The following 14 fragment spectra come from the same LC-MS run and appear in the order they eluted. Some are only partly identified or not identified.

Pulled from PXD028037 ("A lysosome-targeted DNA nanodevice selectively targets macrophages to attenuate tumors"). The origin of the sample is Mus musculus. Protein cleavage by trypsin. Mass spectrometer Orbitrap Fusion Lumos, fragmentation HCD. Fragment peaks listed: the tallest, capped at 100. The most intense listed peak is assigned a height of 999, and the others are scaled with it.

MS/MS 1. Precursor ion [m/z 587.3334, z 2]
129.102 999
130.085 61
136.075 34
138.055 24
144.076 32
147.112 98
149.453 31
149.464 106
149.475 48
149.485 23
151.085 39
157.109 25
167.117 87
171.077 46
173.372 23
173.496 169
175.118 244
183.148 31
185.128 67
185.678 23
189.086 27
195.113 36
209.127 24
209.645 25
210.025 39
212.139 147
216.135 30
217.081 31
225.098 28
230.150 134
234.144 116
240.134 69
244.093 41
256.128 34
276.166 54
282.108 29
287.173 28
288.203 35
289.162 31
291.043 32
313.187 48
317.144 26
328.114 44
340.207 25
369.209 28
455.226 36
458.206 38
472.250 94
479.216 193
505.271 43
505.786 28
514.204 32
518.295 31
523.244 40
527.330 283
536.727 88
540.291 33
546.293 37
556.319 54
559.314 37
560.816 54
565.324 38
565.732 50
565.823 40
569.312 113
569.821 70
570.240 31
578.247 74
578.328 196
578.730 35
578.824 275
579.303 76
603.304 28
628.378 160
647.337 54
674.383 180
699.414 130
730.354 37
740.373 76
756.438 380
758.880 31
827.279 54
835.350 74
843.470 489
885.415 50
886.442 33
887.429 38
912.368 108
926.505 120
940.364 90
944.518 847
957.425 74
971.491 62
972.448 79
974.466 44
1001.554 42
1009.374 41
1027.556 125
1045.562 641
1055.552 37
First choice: KTTSGATPAAIR
Estimated probability: 0.99
Elemental formula: C49H88N16O17 | Protein match: Macrophage-capping protein (Capg, Q99LB4) | Residues: 127-138
Fragment annotation:
944.518 → y10
1045.562 → y11
843.470 → y9
756.438 → y8
527.330 → y5
578.824 → precursor-NH3^2
175.118 → y1
578.328 → precursor-H2O^2
628.378 → y6
212.139 → b2-H2O
230.150 → b2
699.414 → y7
1027.556 → y11-H2O
926.505 → y10-H2O
240.134 → int PAA
185.128 → int AI
647.337 → b7
313.187 → b3-H2O
171.077 → int TS-H2O
546.293 → b6
288.203 → y2
518.295 → a6
189.086 → int TS
317.144 → int TSGA
157.109 → y1-H2O

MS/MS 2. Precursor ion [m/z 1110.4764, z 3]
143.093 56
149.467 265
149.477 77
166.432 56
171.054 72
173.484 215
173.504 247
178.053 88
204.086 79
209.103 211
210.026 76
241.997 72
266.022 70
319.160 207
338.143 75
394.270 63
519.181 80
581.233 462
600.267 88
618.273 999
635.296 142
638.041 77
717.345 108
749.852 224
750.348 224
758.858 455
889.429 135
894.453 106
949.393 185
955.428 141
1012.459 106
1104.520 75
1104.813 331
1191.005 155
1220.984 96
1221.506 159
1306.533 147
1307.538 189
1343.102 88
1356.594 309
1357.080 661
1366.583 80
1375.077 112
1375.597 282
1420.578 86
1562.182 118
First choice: HAEQN[Deamidated]GPVDGQGDNPGSQAAEHGADTAVPSDGDK
Estimated probability: 0.90
Elemental formula: C133H201N43O58 | Protein match: Heat shock 70 kDa protein 4 (Hspa4, Q61316) | Residues: 800-833
Fragment annotation:
618.273 → y6
581.233 → b5
1104.813 → precursor-NH3^3
1356.594 → b28^2
209.103 → b2
319.160 → y3
1307.538 → b13 isotope
949.393 → b9
1191.005 → y25^2
1306.533 → b13
635.296 → y13^2
955.428 → y20^2
889.429 → y9
1375.077 → y29^2
717.345 → y7
1012.459 → y21^2
1220.984 → b25^2
600.267 → y6-H2O
1420.578 → b14
1366.583 → y29-NH3^2
338.143 → b3

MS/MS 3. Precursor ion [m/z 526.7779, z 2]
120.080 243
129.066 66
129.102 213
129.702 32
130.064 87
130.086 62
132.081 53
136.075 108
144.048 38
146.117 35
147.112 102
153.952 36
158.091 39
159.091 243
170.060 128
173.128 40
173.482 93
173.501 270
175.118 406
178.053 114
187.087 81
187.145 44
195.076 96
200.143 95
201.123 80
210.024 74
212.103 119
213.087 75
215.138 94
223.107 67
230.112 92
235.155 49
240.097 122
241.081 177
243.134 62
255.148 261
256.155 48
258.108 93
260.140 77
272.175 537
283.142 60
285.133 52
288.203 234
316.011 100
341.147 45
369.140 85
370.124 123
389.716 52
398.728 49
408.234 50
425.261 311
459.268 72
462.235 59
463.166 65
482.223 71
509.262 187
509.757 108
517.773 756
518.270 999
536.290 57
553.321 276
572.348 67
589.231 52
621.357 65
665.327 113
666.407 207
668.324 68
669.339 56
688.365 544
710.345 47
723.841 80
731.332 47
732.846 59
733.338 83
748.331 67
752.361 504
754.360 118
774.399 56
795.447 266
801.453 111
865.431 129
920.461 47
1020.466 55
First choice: QEELQHLR
Estimated probability: 0.99
Elemental formula: C44H73N15O15 | Protein match: Plectin (Plec, Q9QXS1) | Residues: 1564-1571
Fragment annotation:
518.270 → precursor-NH3^2
517.773 → precursor-H2O^2
175.118 → y1
425.261 → y3
553.321 → y4
795.447 → y6
288.203 → y2
666.407 → y5
241.081 → b2-NH3
370.124 → b3-NH3
240.097 → b2-H2O
258.108 → b2
230.112 → a2
369.140 → b3-H2O
482.223 → b4-H2O
748.331 → b6-NH3
536.290 → y4-NH3
389.716 → y6-NH3^2
408.234 → y3-NH3
158.091 → y1-NH3

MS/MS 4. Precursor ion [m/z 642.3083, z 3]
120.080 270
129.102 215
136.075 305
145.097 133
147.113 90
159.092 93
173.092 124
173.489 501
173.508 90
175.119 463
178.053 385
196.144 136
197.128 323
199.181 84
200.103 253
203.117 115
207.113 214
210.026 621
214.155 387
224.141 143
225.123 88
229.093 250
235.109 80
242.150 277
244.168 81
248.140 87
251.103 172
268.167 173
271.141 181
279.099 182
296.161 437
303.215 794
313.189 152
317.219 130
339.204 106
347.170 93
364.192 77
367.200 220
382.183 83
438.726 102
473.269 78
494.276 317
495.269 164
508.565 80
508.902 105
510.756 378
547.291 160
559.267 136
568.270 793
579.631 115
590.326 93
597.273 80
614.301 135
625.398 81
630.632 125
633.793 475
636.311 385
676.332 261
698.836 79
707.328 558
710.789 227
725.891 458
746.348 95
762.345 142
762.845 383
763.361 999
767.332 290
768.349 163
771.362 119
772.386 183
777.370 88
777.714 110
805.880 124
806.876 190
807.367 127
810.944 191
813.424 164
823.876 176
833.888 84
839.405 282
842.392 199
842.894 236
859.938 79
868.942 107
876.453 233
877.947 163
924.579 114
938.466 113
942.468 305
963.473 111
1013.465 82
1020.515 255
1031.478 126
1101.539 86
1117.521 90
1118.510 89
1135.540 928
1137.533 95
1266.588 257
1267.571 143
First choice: QLAAQFMN[Deamidated]GSLSEEDKR
Estimated probability: 0.99
Elemental formula: C80H129N23O30S | Protein match: BH3-interacting domain death agonist (Bid, P70444) | Residues: 108-124
Fragment annotation:
763.361 → y6
1135.540 → y10
303.215 → y2
568.270 → y10^2
707.328 → y12^2
633.793 → y11^2
175.119 → y1
296.161 → b3-NH3
214.155 → a2
636.311 → precursor-H2O^3
762.845 → y13-NH3^2
510.756 → y9^2
494.276 → b5-H2O
242.150 → b2
120.080 → Imm-F
676.332 → y5
1266.588 → y11
1020.515 → y9
200.103 → int AQ
842.894 → y15^2 isotope
876.453 → y7
367.200 → b4-NH3
842.392 → y15^2
806.876 → y14^2
772.386 → b7-H2O
271.141 → int AAQ
495.269 → b5-NH3
547.291 → y4
313.189 → b3
224.141 → b2-H2O
762.345 → y13-H2O^2
559.267 → y10-H2O^2
1031.478 → b10-H2O
771.362 → y13^2
963.473 → y8
438.726 → y7^2
746.348 → y6-NH3
1117.521 → y10-H2O
1118.510 → y10-NH3
225.123 → b2-NH3
833.888 → y15-NH3^2
382.183 → y6^2

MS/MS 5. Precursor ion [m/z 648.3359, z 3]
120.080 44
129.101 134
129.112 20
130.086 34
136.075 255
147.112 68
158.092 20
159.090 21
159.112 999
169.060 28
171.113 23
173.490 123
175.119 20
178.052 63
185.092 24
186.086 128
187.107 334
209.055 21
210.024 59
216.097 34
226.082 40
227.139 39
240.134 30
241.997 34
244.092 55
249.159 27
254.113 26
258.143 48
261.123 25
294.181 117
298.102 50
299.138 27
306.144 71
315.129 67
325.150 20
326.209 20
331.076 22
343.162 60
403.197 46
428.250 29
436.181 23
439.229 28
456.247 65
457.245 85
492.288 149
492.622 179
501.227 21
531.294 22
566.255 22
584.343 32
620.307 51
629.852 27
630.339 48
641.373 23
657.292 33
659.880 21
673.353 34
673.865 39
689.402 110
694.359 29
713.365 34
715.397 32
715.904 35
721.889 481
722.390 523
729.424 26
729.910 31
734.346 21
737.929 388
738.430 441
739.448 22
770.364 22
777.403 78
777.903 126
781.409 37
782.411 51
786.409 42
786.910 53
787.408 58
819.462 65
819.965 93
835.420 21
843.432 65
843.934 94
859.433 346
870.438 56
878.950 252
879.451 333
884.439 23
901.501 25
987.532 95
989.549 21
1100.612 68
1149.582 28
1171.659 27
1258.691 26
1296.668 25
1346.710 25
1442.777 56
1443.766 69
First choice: SVANEPSSALKPAAYYFK
Estimated probability: 0.99
Elemental formula: C90H135N21O27 | Protein match: Beta-glucuronidase (Gusb, P12265) | Residues: 443-460
Fragment annotation:
159.112 → a2
722.390 → y13^2 isotope
721.889 → y13^2
859.433 → y7
187.107 → b2
879.451 → y16^2 isotope
136.075 → Imm-Y
878.950 → y16^2
129.101 → y1-H2O
186.086 → int AN
777.903 → y14-NH3^2
294.181 → y2
987.532 → y8
843.934 → y15^2 isotope
457.245 → y3
777.403 → y14-H2O^2
306.144 → int AAY
1100.612 → y9
147.112 → y1
315.129 → int ANE
843.432 → y15^2
456.247 → int PSSAL
343.162 → int PSSA
787.408 → y14^2 2nd isotope
870.438 → y16-NH3^2
1442.777 → y13
244.092 → int NE
786.910 → y14^2 isotope
620.307 → y4
258.143 → b3
403.197 → int PAAY
120.080 → Imm-F
786.409 → y14^2
226.082 → int NE-H2O
673.353 → y12^2
713.365 → y13-NH3^2
216.097 → int NE-CO
130.086 → y1-NH3
584.343 → int PSSALK
240.134 → b3-H2O
629.852 → y11^2
1171.659 → y10
1258.691 → y11
185.092 → int PS
171.113 → int VA
501.227 → b5
158.092 → int AN-CO

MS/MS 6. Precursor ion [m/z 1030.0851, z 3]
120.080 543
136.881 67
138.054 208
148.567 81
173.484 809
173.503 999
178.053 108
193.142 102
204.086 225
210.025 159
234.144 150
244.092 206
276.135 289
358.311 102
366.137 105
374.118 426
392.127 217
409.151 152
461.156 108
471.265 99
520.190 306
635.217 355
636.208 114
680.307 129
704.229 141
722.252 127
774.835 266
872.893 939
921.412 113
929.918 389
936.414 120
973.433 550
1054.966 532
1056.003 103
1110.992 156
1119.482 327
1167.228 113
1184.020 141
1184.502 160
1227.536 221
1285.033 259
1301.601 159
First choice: C[Pyro-carbamidomethyl]TFQDSEEYSNPVSC[Carbamidomethyl]HLDQQSTEESK
Estimated probability: 0.70
Fragment annotation:
872.893 → y15^2
973.433 → y17^2
120.080 → Imm-F
1054.966 → y18^2
374.118 → b3-H2O
929.918 → y16^2
635.217 → b5
1119.482 → y19^2
520.190 → b4
276.135 → int FQ
774.835 → y13^2
1285.033 → y22^2
1227.536 → y21^2
392.127 → b3
244.092 → int QD
1301.601 → y11
1110.992 → y19-NH3^2
234.144 → y2
704.229 → b6-H2O
1184.020 → y20^2
680.307 → y6
722.252 → b6
936.414 → y8
921.412 → y16-NH3^2
461.156 → int DSEE

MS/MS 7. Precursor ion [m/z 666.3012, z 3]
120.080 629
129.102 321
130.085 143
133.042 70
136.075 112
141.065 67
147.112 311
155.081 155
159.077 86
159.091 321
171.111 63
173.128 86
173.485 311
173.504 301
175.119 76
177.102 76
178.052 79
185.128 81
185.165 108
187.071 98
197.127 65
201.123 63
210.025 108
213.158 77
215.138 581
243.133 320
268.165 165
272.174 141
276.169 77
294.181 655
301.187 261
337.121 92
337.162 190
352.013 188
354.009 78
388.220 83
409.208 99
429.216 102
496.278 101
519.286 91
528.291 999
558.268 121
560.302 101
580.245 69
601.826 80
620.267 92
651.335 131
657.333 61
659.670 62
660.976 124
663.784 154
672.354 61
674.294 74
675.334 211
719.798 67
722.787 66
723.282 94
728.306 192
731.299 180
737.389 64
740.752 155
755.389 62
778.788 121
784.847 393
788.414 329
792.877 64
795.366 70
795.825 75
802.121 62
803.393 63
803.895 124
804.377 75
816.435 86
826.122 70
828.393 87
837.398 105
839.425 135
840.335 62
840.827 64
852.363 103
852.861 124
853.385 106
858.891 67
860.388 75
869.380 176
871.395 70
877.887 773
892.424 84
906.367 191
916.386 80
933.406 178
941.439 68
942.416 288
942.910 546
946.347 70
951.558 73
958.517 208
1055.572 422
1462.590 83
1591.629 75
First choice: IEWLESHQDADIEDFK with a sodium ion in place of a proton (+21.982 Da); the site is not settled
Estimated probability: 0.90
Protein match: Endoplasmic reticulum chaperone BiP (Hspa5, P20029) | Residues: 603-618
Fragment annotation:
877.887 → y14^2
294.181 → y2
120.080 → Imm-F
215.138 → a2
942.910 → y15^2 isotope
784.847 → y13^2
129.102 → y1-H2O
159.091 → Imm-W
243.133 → b2
147.112 → y1
942.416 → y15^2
728.306 → y12^2
933.406 → y15-H2O^2
869.380 → y14-NH3^2
663.784 → y11^2
130.085 → y1-NH3
651.335 → y5
852.861 → b14^2 isotope
837.398 → y7
852.363 → b14^2
429.216 → b3
409.208 → y3
620.267 → y10^2
276.169 → y2-H2O
719.798 → y12-NH3^2

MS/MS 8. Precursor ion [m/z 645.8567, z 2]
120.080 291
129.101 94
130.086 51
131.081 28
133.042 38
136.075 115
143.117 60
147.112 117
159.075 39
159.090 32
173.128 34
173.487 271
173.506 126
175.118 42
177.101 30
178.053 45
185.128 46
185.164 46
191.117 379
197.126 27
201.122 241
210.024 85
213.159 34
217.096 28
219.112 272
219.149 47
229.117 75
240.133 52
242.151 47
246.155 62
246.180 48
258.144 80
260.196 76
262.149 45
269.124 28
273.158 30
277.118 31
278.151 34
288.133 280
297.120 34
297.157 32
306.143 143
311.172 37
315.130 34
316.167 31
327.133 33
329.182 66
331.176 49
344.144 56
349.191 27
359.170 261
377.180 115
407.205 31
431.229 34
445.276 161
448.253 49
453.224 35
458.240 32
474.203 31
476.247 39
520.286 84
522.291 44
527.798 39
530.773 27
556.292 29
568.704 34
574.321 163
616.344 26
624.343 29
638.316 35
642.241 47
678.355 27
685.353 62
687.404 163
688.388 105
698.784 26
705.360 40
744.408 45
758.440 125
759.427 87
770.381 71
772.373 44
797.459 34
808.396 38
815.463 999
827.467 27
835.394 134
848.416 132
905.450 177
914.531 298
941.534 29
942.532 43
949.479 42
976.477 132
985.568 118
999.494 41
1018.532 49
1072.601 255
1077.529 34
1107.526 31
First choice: AFSAVGALEGQLK
Estimated probability: 0.99
Elemental formula: C58H95N15O18 | Protein match: Cathepsin S (Ctss, O70370) | Residues: 149-161
Fragment annotation:
815.463 → y8
191.117 → a2
914.531 → y9
120.080 → Imm-F
288.133 → b3-H2O
219.112 → b2
359.170 → b4-H2O
1072.601 → y11
687.404 → y6
574.321 → y5
445.276 → y4
306.143 → b3
758.440 → y7
985.568 → y10
147.112 → y1
377.180 → b4
129.101 → y1-H2O
258.144 → int SAV
260.196 → y2
240.133 → int SAV-H2O
130.086 → y1-NH3
448.253 → a5
242.151 → int QL
185.128 → int AL
159.075 → int SA
476.247 → b5
527.798 → y11-H2O^2
297.120 → int EGQ-H2O
797.459 → y8-H2O
315.130 → int EGQ
278.151 → a3
458.240 → b5-H2O
131.081 → int SA-CO

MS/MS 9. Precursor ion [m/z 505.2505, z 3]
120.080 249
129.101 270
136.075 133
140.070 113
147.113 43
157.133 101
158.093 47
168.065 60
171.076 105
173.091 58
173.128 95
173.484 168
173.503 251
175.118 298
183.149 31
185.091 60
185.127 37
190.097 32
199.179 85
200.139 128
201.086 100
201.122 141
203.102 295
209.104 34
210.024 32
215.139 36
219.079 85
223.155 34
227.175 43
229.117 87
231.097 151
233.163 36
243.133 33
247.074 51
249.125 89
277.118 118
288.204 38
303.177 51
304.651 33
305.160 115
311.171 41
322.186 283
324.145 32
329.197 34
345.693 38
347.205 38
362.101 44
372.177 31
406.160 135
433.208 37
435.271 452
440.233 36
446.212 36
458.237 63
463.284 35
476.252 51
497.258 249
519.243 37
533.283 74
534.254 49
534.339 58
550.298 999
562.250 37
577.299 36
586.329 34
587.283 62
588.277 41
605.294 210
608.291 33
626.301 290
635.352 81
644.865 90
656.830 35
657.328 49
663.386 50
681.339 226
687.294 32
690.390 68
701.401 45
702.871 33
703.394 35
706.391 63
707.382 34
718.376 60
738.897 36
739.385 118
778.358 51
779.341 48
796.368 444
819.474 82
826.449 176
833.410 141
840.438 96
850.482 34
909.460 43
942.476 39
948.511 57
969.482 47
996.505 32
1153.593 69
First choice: AKFEELN[Deamidated]MDLFR
Estimated probability: 0.99
Elemental formula: C68H104N16O21S | Protein match: Endoplasmic reticulum chaperone BiP (Hspa5, P20029) | Residues: 326-337
Fragment annotation:
550.298 → y4
435.271 → y3
796.368 → y6
175.118 → y1
322.186 → y2
120.080 → Imm-F
681.339 → y5
605.294 → b5
201.122 → int LN[Deamidated]-CO
833.410 → b7
406.160 → int FEE
200.139 → b2
277.118 → int FE
305.160 → y2-NH3
249.125 → int FE-CO
229.117 → int LN[Deamidated]
219.079 → int N[Deamidated]M-CO
458.237 → b4-H2O
587.283 → b5-H2O
718.376 → b6
476.252 → b4
778.358 → y6-H2O
247.074 → int N[Deamidated]M
534.254 → int KFEE
779.341 → y6-NH3
158.093 → y1-NH3
362.101 → int N[Deamidated]MD
909.460 → y7
588.277 → b5-NH3
347.205 → b3
519.243 → int FEEL
215.139 → int EL-CO
577.299 → a5
329.197 → b3-H2O
243.133 → int EL
372.177 → int EEL

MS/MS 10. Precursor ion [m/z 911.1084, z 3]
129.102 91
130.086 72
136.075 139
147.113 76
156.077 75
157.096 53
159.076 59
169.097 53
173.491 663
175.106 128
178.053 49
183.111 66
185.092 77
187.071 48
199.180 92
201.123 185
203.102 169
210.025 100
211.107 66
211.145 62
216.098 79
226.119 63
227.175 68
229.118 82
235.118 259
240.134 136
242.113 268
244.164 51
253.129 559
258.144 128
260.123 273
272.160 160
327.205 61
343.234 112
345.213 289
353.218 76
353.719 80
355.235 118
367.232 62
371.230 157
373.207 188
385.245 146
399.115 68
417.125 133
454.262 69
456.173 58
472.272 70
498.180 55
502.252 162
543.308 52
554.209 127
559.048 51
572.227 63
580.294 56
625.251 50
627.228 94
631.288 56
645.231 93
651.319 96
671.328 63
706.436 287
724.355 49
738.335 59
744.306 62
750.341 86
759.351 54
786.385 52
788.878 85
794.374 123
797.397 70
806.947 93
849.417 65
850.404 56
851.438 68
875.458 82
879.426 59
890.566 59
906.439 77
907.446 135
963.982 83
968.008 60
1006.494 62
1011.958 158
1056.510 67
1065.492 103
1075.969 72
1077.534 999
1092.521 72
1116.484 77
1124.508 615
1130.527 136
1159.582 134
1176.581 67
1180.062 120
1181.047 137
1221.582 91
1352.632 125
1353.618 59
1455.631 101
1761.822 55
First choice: VSAILPGAPDNELPSNEVFQEPEEK + a sodium ion in place of a proton (+21.982 Da) (site open)
Estimated probability: 0.40
Fragment annotation:
1124.508 → y20^2
203.102 → y3^2
502.252 → y4
1011.958 → y17^2
371.230 → b4
1181.047 → y21^2
240.134 → b3-H2O
258.144 → b3
343.234 → a4
129.102 → y1-H2O
147.113 → y1
353.218 → b4-H2O
130.086 → y1-NH3
1075.969 → y19^2
631.288 → y5
759.351 → y6
169.097 → b2-H2O

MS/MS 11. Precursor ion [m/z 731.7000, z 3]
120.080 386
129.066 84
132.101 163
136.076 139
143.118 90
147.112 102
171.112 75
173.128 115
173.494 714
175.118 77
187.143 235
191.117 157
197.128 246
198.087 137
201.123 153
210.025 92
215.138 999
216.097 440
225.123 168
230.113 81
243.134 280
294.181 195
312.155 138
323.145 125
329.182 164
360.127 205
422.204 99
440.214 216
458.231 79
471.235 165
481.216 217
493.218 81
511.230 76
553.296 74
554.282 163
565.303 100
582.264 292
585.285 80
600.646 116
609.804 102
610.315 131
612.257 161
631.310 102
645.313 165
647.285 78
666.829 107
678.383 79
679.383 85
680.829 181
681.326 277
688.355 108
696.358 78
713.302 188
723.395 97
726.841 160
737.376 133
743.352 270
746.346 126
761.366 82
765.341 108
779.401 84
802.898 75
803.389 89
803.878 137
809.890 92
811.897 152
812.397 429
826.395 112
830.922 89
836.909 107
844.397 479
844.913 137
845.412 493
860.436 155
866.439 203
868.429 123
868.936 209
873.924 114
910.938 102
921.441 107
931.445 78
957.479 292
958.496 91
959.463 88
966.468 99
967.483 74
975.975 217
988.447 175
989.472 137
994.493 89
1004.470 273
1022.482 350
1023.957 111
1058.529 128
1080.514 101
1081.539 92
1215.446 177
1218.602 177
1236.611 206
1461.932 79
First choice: EISQLGISGDITLTSANHAMI with a sodium ion in place of a proton (+21.982 Da) (unlocalised)
Estimated probability: 0.90
Protein match: Galectin-3 (Lgals3, P16110) | Residues: 244-264
Fragment annotation:
215.138 → a2
844.397 → y8
1022.482 → b10
957.479 → y9
243.134 → b2
1004.470 → b10-H2O
743.352 → y7
975.975 → y19^2
440.214 → b4-H2O
868.936 → y17^2 isotope
1236.611 → b12
1218.602 → b12-H2O
225.123 → b2-H2O
471.235 → y4
329.182 → int ISQ
554.282 → b5-NH3
132.101 → y1
726.841 → y14^2
811.897 → y16^2
312.155 → b3-H2O
610.315 → b6-H2O
1058.529 → y10
323.145 → int ANH
868.429 → y17^2
826.395 → y8-H2O
921.441 → b18-H2O^2
723.395 → b7-H2O
803.389 → y16-NH3^2
585.285 → y5
458.231 → b4
802.898 → y16-H2O^2
967.483 → y19-NH3^2
553.296 → b5-H2O

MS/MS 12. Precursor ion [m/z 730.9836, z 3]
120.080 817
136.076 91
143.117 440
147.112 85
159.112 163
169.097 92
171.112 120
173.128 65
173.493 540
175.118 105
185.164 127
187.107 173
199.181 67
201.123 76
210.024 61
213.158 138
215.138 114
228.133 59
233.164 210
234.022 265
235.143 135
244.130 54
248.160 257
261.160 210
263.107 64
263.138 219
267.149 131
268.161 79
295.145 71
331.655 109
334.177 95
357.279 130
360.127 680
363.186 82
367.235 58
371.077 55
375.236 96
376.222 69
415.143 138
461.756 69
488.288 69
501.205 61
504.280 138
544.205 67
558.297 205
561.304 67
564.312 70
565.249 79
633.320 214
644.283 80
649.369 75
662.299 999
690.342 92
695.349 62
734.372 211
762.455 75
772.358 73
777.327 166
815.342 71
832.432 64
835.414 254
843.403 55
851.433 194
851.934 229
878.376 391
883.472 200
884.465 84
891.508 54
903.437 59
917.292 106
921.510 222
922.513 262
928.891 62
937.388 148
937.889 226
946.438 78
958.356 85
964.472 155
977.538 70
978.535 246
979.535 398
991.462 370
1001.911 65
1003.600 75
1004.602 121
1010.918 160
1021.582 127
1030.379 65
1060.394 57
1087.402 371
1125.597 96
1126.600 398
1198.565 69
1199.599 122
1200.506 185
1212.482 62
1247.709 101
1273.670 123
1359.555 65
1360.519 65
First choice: GLFDEEMNEILTDPSDDTK with a sodium ion in place of a proton (+21.982 Da); the site is not settled
Estimated probability: 0.90
Protein match: Plectin (Plec, Q9QXS1) | Residues: 4214-4232
Fragment annotation:
662.299 → y6
120.080 → Imm-F
143.117 → a2
878.376 → y8
1087.402 → b9
991.462 → y9
248.160 → y2
937.889 → y16^2 isotope
1200.506 → b10
777.327 → y7
1010.918 → y17^2
937.388 → y16^2
415.143 → int DPSD
171.112 → b2
331.655 → y6^2
147.112 → y1
958.356 → b8
363.186 → y3
644.283 → y6-H2O
565.249 → y5
815.342 → y14^2
1001.911 → y17-H2O^2

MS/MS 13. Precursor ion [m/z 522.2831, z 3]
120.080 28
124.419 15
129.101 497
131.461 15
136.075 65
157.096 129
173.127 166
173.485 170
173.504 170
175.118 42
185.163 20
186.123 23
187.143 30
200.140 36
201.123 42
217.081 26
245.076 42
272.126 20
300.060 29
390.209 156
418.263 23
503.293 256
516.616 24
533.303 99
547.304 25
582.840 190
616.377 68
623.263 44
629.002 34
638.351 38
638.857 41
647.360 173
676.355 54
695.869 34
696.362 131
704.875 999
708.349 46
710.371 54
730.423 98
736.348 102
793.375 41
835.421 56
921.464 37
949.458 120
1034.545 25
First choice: unknown

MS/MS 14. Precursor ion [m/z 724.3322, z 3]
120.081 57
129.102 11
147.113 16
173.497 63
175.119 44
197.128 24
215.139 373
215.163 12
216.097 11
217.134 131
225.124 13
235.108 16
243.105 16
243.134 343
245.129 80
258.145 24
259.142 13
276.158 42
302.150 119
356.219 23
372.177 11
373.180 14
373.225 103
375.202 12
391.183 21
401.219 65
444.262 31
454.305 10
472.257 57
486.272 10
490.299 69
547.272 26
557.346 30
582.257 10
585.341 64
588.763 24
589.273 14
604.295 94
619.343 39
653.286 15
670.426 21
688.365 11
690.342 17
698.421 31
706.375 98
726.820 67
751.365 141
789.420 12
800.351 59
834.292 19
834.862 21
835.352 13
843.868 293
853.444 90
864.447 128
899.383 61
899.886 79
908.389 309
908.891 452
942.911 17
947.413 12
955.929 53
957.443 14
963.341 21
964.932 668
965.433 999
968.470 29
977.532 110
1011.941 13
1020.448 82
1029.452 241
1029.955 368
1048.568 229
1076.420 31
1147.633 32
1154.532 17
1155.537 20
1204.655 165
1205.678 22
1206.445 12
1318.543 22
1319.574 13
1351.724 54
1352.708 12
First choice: IEIESFFEGEDFSETLTR and a sodium ion in place of a proton (+21.982 Da), position not fixed by the fragments
Estimated probability: 0.90
Protein match: Endoplasmic reticulum chaperone BiP (Hspa5, P20029) | Residues: 308-325
Fragment annotation:
965.433 → y16^2 isotope
964.932 → y16^2
908.891 → y15^2 isotope
215.139 → a2
1029.955 → y17^2 isotope
243.134 → b2
908.389 → y15^2
843.868 → y14^2
1029.452 → y17^2
706.375 → y6
853.444 → y7
1020.448 → y17-H2O^2
899.886 → y15-H2O^2 isotope
490.299 → y4
726.820 → y12^2
899.383 → y15-H2O^2
800.351 → y13^2
120.081 → Imm-F
955.929 → y16-H2O^2
175.119 → y1
619.343 → y5
968.470 → y8
588.763 → y10^2
356.219 → b3
1318.543 → b11
834.862 → y14-H2O^2
235.108 → int SF
653.286 → y11^2
259.142 → y2-NH3
225.124 → b2-H2O
835.352 → y14-NH3^2
372.177 → int EIE
688.365 → y6-H2O